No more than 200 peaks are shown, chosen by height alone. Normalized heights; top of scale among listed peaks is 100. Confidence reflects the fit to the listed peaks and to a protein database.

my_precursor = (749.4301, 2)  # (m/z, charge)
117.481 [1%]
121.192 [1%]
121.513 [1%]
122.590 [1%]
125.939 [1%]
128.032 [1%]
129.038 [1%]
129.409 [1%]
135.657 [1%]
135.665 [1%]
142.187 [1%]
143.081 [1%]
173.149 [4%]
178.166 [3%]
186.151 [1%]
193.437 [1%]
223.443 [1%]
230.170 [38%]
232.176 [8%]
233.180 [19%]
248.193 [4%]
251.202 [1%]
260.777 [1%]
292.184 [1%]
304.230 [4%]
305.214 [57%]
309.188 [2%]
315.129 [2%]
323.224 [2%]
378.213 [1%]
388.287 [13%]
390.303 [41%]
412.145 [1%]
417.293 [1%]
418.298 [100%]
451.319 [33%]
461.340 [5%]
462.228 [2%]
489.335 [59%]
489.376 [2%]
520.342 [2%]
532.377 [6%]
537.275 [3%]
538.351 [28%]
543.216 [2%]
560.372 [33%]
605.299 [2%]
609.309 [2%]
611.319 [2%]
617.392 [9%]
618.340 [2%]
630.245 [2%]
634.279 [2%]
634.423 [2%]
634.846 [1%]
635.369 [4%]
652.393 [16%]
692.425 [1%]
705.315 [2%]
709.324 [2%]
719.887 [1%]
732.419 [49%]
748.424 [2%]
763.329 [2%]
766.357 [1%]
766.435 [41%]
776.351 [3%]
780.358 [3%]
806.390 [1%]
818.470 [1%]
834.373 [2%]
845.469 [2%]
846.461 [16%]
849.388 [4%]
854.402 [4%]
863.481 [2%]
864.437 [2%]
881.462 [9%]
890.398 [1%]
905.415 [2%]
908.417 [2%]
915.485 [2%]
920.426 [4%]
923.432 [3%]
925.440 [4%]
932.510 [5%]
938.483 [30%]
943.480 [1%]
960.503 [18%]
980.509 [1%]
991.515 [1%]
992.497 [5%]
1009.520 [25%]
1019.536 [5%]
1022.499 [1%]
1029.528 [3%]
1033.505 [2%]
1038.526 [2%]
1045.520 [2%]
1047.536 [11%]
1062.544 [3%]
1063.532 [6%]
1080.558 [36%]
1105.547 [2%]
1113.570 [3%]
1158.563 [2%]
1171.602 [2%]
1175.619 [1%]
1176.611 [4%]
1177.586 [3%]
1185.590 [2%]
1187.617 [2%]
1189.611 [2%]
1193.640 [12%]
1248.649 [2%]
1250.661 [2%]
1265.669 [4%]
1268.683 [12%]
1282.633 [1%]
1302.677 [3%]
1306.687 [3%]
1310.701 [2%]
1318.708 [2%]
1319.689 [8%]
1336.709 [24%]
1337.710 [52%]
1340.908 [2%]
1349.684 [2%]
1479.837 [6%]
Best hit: (+304.21)-LAAGDNNSK(+304.21) [very strong, 99%]
PTMs: a TMTpro tag on the N-terminus and a TMTpro tag on K9 | Chemical formula: C51[13C]14H110N14[15N]4O21 | Monoisotopic mass: 1496.8444 Da | Error: +0.8 ppm | Matched intensity: 65% | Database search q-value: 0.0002 | From protein: Ras GTPase-activating-like protein IQGAP1 (Iqgap1, Q9JKF1) | Taxon: Mus musculus
Fragment ions: 451.319 is y(1), 538.351 is y(2), 652.393 is y(3), 766.435 is y(4), 881.462 is y(5), 938.483 is y(6), 1009.520 is y(7), 1080.558 is y(8), 418.298 is b(1), 489.335 is b(2), 560.372 is b(3), 617.392 is b(4), 732.419 is b(5), 846.461 is b(6), 960.503 is b(7), 1047.536 is b(8), 520.342 is y(2)-H2O, 635.369 is y(3)-NH3, 748.424 is y(4)-H2O, 864.437 is y(5)-NH3, 991.515 is y(7)-H2O, 992.497 is y(7)-NH3, 1062.544 is y(8)-H2O, 1063.532 is y(8)-NH3, 943.480 is b(7)-NH3, 1029.528 is b(8)-H2O, 390.303 is a(1), 461.340 is a(2), 532.377 is a(3), 818.470 is a(6), 932.510 is a(7), 1019.536 is a(8), 143.081 is int(AA), 315.129 is int(AAGD), 305.214 is tag ion

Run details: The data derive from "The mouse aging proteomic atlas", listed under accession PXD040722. The sample under study is from Mus musculus. Experimental condition: strain: C57BL/6J; genotype: wild type; mixed in run: ages 6, 15, 24 and 30 months. Peptides were generated by digestion with trypsin. The instrument was Orbitrap Fusion Lumos.